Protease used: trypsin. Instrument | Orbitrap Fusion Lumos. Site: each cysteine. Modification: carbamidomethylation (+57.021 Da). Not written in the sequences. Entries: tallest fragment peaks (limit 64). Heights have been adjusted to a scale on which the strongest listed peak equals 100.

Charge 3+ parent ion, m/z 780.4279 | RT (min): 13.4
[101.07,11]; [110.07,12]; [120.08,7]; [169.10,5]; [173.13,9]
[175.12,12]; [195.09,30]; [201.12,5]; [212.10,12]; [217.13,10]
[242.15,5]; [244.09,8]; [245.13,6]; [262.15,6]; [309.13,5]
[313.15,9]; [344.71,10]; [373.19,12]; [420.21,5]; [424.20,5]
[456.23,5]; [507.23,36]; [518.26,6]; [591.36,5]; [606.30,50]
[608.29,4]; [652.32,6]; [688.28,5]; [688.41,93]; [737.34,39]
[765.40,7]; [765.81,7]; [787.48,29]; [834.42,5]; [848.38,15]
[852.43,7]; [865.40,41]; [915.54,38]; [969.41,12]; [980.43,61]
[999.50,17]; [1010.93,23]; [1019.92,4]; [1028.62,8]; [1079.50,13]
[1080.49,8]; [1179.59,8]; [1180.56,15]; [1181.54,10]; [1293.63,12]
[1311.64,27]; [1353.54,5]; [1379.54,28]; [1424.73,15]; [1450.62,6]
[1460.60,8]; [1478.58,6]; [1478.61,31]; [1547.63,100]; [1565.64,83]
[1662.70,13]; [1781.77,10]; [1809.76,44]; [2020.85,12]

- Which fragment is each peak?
  175.12: y1
591.36: y5
688.41: y6
344.71: y6(2+)
787.48: y7
915.54: y8
1028.62: y9
652.32: b5
765.40: b6
852.43: b7
999.50: b8
1311.64: b11
1424.73: b12
834.42: b7-H2O
1179.59: b10-H2O
1293.63: b11-H2O
313.15: int. PTN
101.07: immonium Q
110.07: immonium H
120.08: immonium F

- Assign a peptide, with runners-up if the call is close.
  {"ITHYHLSFPTNIQVPAVVFR": 0.99}